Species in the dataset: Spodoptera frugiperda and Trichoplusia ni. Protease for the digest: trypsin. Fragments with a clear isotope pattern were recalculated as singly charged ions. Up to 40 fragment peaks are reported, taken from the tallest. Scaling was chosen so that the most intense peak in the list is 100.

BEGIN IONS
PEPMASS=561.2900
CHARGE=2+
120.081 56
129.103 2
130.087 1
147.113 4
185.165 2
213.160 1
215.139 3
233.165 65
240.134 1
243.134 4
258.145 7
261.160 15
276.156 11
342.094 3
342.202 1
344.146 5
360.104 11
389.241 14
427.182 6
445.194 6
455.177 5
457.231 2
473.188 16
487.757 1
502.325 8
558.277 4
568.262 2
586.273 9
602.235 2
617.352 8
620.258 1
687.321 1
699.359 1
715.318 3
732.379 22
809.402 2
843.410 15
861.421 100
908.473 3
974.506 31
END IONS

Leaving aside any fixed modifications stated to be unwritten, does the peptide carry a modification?
Modifications to report: none.

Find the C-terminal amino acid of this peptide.
Lysine (K)

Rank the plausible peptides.
- FLEDDIIEK (high)

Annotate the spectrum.
120.081 [imm(F)] | 129.103 [y1-H2O] | 130.087 [y1-NH3] | 147.113 [y1] | 215.139 [internal-LE-CO] | 233.165 [a2] | 243.134 [internal-LE] | 258.145 [y2-H2O] | 261.160 [b2] | 276.156 [y2] | 342.094 [internal-EDD-H2O] | 342.202 [internal-DII] | 344.146 [internal-DDI] | 360.104 [internal-EDD] | 389.241 [y3] | 457.231 [internal-DDII] | 473.188 [internal-LEDD] | 487.757 [y8²⁺] | 502.325 [y4] | 617.352 [y5] | 620.258 [b5] | 732.379 [y6] | 843.410 [y7-H2O] | 861.421 [y7] | 974.506 [y8]

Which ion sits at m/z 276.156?
Ion: y2. m/z: 276.156. Corresponds to the last 2 residues (EK), charge 1+.

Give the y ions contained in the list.
y1, y2, y3, y4, y5, y6, y7 and y8.

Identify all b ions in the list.
b2 and b5.

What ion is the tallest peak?
The signal at m/z 861.421 corresponds to y7, namely the last 7 residues (EDDIIEK), charge 1+.